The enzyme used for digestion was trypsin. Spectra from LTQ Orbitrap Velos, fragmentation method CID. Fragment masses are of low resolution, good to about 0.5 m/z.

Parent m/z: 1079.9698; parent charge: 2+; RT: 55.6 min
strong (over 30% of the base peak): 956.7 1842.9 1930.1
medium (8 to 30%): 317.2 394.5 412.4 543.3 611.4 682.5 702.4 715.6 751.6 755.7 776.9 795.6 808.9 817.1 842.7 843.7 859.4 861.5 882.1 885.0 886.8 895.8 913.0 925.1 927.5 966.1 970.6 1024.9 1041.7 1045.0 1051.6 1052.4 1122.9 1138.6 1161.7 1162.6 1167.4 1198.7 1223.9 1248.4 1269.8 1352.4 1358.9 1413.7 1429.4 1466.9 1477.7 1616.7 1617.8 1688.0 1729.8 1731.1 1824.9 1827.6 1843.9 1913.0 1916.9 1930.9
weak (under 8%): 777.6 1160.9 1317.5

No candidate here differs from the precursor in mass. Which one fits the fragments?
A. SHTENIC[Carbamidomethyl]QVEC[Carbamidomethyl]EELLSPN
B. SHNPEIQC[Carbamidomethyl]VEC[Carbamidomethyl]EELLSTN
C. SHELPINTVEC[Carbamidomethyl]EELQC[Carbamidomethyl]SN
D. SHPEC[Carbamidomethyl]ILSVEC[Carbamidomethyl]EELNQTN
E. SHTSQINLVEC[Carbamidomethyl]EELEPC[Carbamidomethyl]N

A

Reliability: almost certain, 99%
Interpreted peaks:
317.2,y3
412.4,y4-H2O
543.3,y5
682.5,b6
842.7,b7
956.7,b16-H2O 2+
970.6,b8
1051.6,b9-H2O
1052.4,b9-H2O 13C
1198.7,b10
1317.5,y11
1358.9,b11
1477.7,y12
1616.7,b13
1617.8,b13 13C
1688.0,y14-NH3
1729.8,b14
1824.9,b15-H2O
1842.9,b15
1843.9,b15 13C
1913.0,b16-NH3
1930.1,b16
1930.9,b16 13C